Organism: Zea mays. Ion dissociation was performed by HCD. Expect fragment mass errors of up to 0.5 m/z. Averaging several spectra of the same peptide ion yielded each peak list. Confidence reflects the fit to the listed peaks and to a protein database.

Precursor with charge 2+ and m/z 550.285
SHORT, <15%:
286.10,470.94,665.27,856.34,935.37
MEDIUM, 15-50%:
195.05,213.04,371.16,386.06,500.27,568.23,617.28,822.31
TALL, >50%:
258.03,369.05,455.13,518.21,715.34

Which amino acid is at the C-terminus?
That is lysine (K).

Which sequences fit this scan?
QEQPVEEIK
Certainty: high

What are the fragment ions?
258.03 = b2, 369.05 = b3-NH3, 371.16 = y3-H2O, 386.06 = b3, 500.27 = y4-H2O, 518.21 = y4, 617.28 = y5, 822.31 = b7-H2O, 935.37 = b8-H2O

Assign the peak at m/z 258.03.
m/z 258.03 is labelled b2, which refers to the first 2 residues (QE), charge 1+.